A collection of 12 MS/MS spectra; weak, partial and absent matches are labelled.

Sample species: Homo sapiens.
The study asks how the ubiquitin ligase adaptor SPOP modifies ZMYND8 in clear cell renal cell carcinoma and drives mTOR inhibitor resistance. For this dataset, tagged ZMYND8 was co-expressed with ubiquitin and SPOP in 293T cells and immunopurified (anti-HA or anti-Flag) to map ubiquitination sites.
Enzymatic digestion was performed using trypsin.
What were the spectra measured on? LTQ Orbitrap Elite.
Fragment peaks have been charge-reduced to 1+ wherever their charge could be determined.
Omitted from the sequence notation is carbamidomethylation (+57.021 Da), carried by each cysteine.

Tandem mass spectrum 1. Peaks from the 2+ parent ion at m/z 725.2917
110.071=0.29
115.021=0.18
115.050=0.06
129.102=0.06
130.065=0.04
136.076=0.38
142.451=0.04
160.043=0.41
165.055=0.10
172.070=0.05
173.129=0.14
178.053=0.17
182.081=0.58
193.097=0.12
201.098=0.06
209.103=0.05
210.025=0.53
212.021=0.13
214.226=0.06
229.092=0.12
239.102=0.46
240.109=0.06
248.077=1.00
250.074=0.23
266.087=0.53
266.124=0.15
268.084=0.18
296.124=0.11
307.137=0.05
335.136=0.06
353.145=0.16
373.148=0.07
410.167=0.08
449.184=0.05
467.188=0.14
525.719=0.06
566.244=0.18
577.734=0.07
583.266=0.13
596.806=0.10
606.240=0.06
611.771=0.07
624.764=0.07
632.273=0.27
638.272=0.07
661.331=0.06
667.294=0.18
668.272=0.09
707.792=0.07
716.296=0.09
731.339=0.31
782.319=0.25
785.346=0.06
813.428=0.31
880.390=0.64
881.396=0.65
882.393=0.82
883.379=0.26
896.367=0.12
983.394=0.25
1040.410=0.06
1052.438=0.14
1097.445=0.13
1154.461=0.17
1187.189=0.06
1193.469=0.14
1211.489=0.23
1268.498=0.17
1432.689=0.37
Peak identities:
ion	m/z
imm(H)	110.071
imm(Y)	136.076
internal GGG	172.070
y1	182.081
internal GGGG	229.092
y2	239.102
b2	266.124
y3	296.124
y4-H2O	335.136
y4	353.145
y5	410.167
y6	467.188
b5	566.244
b13 2+	577.734
b14 2+	606.240
b6	667.294
b7	782.319
b9	896.367
b10	983.394
b11	1040.410
b12	1097.445
b13	1154.461
b14-H2O	1193.469
b14	1211.489
b15	1268.498
First choice: HQGGWTDGGSGGGGGY
Estimated confidence: very high
PTMs: none
Formula: C60H80N20O23
Precursor neutral mass: 1448.569 Da

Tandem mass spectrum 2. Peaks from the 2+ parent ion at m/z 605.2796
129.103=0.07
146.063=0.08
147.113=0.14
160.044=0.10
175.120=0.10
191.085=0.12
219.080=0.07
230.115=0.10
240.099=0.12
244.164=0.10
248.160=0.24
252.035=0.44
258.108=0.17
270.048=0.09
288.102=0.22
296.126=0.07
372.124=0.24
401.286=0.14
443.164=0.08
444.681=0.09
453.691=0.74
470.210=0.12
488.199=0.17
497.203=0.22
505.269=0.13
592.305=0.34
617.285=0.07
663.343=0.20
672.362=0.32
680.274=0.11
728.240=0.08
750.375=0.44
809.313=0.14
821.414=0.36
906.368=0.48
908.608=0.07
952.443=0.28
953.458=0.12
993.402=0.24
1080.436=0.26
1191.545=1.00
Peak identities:
ion	m/z
a2	230.115
b2-H2O	240.099
b2	258.108
b3-NH3	372.124
b4-NH3	443.164
y4	505.269
y5	592.305
y6	663.343
y7	750.375
y8	821.414
y9	952.443
First choice: QEMASASSSQR(+28.03)
Estimated confidence: low
Precursor neutral mass: 1208.545 Da

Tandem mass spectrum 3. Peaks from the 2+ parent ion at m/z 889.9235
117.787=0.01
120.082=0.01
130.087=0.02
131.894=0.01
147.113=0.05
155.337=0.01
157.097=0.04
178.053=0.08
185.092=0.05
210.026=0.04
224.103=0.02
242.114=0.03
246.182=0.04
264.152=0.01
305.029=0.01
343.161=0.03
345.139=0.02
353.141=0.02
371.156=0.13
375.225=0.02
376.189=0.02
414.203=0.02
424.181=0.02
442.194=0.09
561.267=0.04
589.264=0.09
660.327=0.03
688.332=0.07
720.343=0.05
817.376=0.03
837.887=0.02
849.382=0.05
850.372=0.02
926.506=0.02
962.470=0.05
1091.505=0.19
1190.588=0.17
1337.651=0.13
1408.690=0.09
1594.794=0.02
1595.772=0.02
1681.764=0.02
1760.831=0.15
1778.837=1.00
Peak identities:
ion	m/z
imm(F)	120.082
y1-NH3	130.087
y1	147.113
a2	157.097
b2	185.092
b3-H2O	224.103
b3	242.114
y2	246.182
a4	343.161
internal SGEA	345.139
b4	371.156
y3	375.225
internal FVE	376.189
b5-H2O	424.181
b5	442.194
a6	561.267
b6	589.264
y11-H2O 2+	660.327
b7	688.332
y6	720.343
b8	817.376
y7	849.382
y8	962.470
y9	1091.505
y10	1190.588
y11	1337.651
y12	1408.690
precursor	1778.837
First choice: PSGEAFVELESEEEVK
Estimated confidence: very high
PTMs: none
Formula: C77H119N17O31
Precursor neutral mass: 1777.832 Da

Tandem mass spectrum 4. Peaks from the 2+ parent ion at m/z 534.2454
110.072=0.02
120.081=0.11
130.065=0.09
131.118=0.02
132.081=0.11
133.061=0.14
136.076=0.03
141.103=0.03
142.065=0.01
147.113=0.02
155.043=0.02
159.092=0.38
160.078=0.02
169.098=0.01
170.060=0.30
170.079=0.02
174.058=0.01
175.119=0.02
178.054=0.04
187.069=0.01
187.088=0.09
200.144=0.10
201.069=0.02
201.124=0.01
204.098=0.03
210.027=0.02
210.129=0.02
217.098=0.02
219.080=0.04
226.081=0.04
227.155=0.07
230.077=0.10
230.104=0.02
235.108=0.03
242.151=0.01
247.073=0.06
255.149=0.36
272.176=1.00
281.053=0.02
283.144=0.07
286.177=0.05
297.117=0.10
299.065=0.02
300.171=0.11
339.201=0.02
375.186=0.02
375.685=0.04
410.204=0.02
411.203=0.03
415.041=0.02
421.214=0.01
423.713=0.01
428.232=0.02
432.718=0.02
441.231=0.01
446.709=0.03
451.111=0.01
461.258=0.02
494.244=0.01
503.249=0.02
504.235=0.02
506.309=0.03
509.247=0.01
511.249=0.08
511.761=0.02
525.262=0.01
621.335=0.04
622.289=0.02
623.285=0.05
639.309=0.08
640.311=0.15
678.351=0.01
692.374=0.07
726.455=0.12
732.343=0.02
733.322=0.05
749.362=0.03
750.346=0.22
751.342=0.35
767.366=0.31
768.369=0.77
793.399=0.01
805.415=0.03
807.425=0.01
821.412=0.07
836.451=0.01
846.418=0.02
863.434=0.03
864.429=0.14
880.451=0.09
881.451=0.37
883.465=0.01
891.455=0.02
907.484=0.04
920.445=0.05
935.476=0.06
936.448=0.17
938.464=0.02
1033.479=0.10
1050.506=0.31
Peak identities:
ion	m/z
imm(F)	120.081
y1	175.119
a2	219.080
b2	247.073
y7 2+	411.203
y4	506.309
y5	621.335
y6	692.374
y7	821.412
y8	936.448
First choice: MDEADAFLR
Estimated confidence: moderate
Precursor neutral mass: 1066.476 Da

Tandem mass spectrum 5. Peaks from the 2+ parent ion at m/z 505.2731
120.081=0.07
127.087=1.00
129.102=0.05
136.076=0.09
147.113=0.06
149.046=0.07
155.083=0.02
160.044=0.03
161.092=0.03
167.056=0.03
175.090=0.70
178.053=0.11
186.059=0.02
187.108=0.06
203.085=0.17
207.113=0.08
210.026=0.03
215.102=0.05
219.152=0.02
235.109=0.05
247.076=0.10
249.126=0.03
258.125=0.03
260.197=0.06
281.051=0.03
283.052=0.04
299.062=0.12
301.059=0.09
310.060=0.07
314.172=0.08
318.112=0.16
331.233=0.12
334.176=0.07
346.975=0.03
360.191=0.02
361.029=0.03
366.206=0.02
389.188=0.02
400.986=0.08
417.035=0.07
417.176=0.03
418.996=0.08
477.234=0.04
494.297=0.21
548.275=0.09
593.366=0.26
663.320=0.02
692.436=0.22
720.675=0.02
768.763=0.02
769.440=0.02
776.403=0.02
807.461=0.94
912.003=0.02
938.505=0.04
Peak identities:
ion	m/z
y1-H2O	129.102
imm(Y)	136.076
y1	147.113
a2	175.090
internal DV-CO	187.108
b2	203.085
internal YA-CO	207.113
internal DV	215.102
internal YA	235.109
internal MD	247.076
y2	260.197
internal DVV	314.172
b3	318.112
y3	331.233
internal VYA	334.176
a4	389.188
b4	417.176
internal DVVY	477.234
y4	494.297
y5	593.366
y6	692.436
y7	807.461
y8	938.505
First choice: AMDVVYALK
Estimated confidence: very high
PTMs: none
Formula: C46H76N10O13S
Precursor neutral mass: 1008.532 Da

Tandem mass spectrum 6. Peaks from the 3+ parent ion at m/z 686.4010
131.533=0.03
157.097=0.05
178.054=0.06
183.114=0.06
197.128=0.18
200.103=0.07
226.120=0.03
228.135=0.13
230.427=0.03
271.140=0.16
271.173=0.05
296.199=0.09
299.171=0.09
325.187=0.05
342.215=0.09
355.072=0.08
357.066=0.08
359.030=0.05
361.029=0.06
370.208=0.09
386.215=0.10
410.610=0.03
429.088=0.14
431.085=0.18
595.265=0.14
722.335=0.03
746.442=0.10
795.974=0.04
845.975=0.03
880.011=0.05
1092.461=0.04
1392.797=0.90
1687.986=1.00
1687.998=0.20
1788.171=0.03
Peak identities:
ion	m/z
b2	157.097
internal PV	197.128
internal QA	200.103
internal PQ	226.120
b3	228.135
internal GAAA	271.140
internal PVV	296.199
b4	299.171
internal VPQ	325.187
a5	342.215
b5	370.208
y4	386.215
y14 2+	746.442
y15 2+	795.974
y17 2+	880.011
y13	1392.797
y16	1687.986
First choice: VGAAAPVVPQALIDQLKPGGR
Estimated confidence: high
PTMs: none
Formula: C92H157N27O26
Precursor neutral mass: 2056.181 Da

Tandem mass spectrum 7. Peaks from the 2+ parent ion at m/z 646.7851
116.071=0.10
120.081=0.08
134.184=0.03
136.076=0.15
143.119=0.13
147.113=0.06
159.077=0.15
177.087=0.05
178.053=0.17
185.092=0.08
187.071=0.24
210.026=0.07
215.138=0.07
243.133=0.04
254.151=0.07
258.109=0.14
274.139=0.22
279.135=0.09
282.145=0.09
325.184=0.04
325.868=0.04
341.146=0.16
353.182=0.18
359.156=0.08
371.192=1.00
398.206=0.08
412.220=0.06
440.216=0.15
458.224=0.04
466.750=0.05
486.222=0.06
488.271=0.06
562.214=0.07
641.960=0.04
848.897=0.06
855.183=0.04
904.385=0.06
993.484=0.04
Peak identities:
ion	m/z
imm(F)	120.081
a2	159.077
y2	177.087
internal PS	185.092
b2	187.071
b3	258.109
y3	274.139
internal PPS	282.145
b4-H2O	341.146
y4-H2O	353.182
b4	359.156
y4	371.192
b5-H2O	440.216
b5	458.224
y5	486.222
First choice: GEATVSFDDPPSA
Estimated confidence: very high
PTMs: none
Formula: C55H81N13O23
Precursor neutral mass: 1291.556 Da

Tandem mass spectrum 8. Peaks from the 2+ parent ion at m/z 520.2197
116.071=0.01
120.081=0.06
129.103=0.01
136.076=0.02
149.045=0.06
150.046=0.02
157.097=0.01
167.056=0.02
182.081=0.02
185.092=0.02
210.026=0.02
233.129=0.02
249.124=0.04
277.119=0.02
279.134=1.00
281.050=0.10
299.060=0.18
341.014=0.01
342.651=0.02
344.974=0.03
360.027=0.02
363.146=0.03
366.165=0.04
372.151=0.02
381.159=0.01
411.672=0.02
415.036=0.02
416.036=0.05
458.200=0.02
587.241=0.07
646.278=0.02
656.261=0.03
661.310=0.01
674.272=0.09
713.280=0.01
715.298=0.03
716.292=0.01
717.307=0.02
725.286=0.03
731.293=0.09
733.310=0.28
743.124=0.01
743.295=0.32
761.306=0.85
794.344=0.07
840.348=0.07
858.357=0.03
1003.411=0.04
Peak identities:
ion	m/z
imm(Y)	136.076
internal SP-CO	157.097
y1	182.081
internal SP	185.092
y2	279.134
y3	366.165
b7-H2O 2+	372.151
b7 2+	381.159
b4	458.200
b5	587.241
a6	646.278
b6-H2O	656.261
b6	674.272
a7	733.310
b7-H2O	743.295
b7	761.306
b8-H2O	840.348
b8	858.357
First choice: ADRDESSPY
Estimated confidence: very high
PTMs: none
Formula: C42H62N12O19
Precursor neutral mass: 1038.425 Da

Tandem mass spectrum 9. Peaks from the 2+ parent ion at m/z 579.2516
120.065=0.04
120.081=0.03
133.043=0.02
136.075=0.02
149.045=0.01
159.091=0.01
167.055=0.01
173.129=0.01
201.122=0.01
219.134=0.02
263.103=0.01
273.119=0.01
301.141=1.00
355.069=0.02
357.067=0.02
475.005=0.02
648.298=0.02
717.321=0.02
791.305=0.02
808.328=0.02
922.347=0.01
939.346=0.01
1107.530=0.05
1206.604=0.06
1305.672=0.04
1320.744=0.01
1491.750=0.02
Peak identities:
ion	m/z
y1	120.065
imm(F)	120.081
imm(C(cam))	133.043
y2-H2O	201.122
y2	219.134
b2	263.103
b6	648.298
b7-NH3	791.305
b7	808.328
b8-NH3	922.347
First choice: FDTGNLCMVT
Estimated confidence: high
PTMs: only the fixed ones
Formula: C48H76N12O17S2
Precursor neutral mass: 1156.489 Da

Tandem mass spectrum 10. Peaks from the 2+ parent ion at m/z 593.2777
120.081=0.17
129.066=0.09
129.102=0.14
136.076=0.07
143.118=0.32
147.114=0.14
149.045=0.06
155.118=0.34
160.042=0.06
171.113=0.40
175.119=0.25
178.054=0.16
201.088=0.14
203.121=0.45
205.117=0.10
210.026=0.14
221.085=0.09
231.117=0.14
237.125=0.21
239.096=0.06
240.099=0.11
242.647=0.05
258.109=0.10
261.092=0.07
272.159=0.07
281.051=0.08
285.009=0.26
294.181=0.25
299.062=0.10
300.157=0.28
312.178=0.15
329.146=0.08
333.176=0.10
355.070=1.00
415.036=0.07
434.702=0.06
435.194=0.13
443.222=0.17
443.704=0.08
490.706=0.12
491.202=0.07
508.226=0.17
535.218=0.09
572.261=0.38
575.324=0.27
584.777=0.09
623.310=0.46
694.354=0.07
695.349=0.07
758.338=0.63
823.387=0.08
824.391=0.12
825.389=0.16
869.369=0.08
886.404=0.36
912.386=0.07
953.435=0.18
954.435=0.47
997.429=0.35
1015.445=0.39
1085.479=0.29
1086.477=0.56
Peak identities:
ion	m/z
a2	143.118
b2	171.113
y1	175.119
a3	272.159
b3	300.157
y2	312.178
internal AEQ	329.146
y6-H2O 2+	434.702
y6-NH3 2+	435.194
y3	443.222
y6 2+	443.704
y7 2+	508.226
y4	572.261
y5	758.338
y6-NH3	869.369
y6	886.404
y7-H2O	997.429
y7	1015.445
y8	1086.477
First choice: VAEQWEMHR
Estimated confidence: very high
PTMs: none
Formula: C51H76N16O15S
Precursor neutral mass: 1184.541 Da

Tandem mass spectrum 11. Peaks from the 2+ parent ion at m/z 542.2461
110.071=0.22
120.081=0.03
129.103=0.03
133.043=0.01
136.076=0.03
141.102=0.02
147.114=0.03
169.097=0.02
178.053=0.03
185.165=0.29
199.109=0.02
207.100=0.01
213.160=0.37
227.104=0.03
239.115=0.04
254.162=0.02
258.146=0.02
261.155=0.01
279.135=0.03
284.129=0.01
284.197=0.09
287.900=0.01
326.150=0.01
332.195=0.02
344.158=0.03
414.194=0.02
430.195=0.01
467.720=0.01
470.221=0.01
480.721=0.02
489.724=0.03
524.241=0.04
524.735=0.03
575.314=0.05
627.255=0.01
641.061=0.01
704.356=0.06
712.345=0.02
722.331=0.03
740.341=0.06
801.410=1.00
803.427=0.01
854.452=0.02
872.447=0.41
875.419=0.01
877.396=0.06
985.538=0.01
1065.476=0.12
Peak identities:
ion	m/z
imm(H)	110.071
y2	207.100
b2	239.115
a3	326.150
y3	344.158
y7-H2O 2+	414.194
b7-H2O 2+	430.195
b8-H2O 2+	480.721
b8 2+	489.724
b5	627.255
y6-H2O	712.345
b6-H2O	722.331
b6	740.341
b7	877.396
First choice: HTDSWLHTS
Estimated confidence: moderate
Precursor neutral mass: 1082.478 Da

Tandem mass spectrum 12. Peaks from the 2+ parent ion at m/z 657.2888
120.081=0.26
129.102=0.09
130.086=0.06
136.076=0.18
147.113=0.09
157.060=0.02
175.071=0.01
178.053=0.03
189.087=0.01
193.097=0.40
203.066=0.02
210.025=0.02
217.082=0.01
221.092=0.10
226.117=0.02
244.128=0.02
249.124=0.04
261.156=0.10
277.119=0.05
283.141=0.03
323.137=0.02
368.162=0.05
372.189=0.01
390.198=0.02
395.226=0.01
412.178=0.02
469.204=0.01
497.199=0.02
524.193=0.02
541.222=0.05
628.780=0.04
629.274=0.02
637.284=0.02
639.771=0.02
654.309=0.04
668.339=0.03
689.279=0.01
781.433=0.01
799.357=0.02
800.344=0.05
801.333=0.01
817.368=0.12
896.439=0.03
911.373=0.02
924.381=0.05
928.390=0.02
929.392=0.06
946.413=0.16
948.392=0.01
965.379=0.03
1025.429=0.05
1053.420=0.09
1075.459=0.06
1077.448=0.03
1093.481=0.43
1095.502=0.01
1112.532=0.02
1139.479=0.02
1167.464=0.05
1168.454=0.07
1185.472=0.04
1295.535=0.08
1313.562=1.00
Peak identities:
ion	m/z
imm(F)	120.081
y1-H2O	129.102
y1-NH3	130.086
imm(Y)	136.076
y1	147.113
a2	193.097
b2	221.092
y2-NH3	244.128
internal FE-CO	249.124
y2	261.156
internal FE	277.119
b3	368.162
y3-H2O	372.189
y3	390.198
b4	497.199
y4-NH3	524.193
y4	541.222
y9 2+	628.780
y5-NH3	637.284
y5	654.309
y6-H2O	799.357
y6-NH3	800.344
y6	817.368
b7	924.381
y7-H2O	928.390
y7-NH3	929.392
y7	946.413
a8	1025.429
b8	1053.420
y8-H2O	1075.459
y8	1093.481
b9	1167.464
precursor	1313.562
First choice: GYFEYIEENK plus a sodium ion in place of a proton (+21.982 Da), site not determined
Estimated confidence: high
Precursor neutral mass: 1312.563 Da